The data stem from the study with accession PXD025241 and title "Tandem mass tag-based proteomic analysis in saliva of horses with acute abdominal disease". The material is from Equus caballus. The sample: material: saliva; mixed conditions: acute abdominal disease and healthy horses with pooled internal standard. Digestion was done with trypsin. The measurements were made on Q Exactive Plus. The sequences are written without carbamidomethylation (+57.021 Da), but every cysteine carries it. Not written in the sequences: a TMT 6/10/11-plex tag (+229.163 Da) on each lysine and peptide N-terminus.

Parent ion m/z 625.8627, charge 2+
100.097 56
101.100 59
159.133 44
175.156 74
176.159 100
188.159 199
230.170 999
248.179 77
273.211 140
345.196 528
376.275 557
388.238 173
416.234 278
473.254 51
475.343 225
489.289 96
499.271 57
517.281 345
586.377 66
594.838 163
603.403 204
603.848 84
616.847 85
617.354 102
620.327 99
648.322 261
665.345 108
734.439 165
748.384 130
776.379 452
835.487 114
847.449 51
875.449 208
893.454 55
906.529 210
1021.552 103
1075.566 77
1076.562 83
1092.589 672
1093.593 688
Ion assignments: 376.275: y1, 475.343: y2, 603.403: y3, 734.439: y4, 835.487: y5, 906.529: y6, 345.196: b1, 416.234: b2, 517.281: b3, 648.322: b4, 776.379: b5, 875.449: b6, 586.377: y3-NH3, 499.271: b3-H2O, 388.238: a2, 489.289: a3, 620.327: a4, 748.384: a5, 847.449: a6, 617.354: parent-NH3++, 230.170: whole tag
Putative peptide: DATMQVK (confident)
Modified residues: only the fixed ones; Elemental formula: C48[13C]8H97N11[15N]2O16S; Theoretical neutral mass: 1249.7106 Da; Precursor error: +0.2 ppm; Intensity explained: 65%; Protein: Secretoglobin family 1A member 1 (LOC102150542, A0A3Q2HLK8); Position in protein: 57-63; Taxon: Equus caballus; Observed mass: 1249.711 Da; Residues the ladder does not order: none